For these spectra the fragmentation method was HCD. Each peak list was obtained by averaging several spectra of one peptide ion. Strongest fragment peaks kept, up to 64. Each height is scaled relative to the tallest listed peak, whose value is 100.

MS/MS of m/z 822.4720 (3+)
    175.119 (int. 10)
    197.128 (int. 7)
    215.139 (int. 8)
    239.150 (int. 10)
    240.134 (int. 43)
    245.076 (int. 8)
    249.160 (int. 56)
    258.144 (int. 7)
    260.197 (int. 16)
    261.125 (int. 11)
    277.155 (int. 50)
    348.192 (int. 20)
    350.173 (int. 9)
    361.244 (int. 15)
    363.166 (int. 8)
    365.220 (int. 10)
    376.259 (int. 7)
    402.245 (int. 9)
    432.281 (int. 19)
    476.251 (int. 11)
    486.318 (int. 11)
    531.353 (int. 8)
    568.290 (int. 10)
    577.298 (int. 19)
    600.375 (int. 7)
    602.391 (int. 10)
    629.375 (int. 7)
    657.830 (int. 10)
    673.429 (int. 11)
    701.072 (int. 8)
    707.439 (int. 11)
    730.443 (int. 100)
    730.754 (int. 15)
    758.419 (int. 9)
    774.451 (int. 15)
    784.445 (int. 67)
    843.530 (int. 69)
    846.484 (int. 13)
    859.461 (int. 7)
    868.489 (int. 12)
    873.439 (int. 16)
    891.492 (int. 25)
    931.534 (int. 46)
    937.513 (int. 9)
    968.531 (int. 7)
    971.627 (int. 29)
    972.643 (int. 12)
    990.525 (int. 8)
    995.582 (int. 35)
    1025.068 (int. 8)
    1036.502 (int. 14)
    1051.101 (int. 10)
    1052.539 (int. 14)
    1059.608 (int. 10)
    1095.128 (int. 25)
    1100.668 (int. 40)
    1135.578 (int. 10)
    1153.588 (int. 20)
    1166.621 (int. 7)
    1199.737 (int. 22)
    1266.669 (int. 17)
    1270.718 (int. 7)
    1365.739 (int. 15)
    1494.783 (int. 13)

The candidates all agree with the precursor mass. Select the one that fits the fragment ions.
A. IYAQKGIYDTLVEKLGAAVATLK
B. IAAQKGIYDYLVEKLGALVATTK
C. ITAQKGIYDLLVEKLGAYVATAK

A, namely IYAQKGIYDTLVEKLGAAVATLK.

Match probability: 99%
Peak identities: y2 260.197, y3 361.244, y4 432.281, y5 531.353, y6 602.391, y7 673.429, y8 730.443, y9 843.530, y10 971.627, y10++ 486.318, y11 1100.668, y12 1199.737, y12++ 600.375, y14++ 707.439, y16++ 846.484, y18++ 931.534, y19++ 995.582, y20++ 1059.608, y21++ 1095.128, b2 277.155, b3 348.192, b4 476.251, b7 774.451, b8 937.513, b9 1052.539, b10 1153.588, b10++ 577.298, b11 1266.669, b12 1365.739, b13 1494.783, b15++ 868.489, y20-NH3++ 1051.101, b10-H2O 1135.578, b10-H2O++ 568.290, a2 249.160, int(TL-H2O) 197.128, int(TL) 215.139, int(EK-H2O) 240.134, int(EK) 258.144, int(YAQ) 363.166, y10 isotope 972.643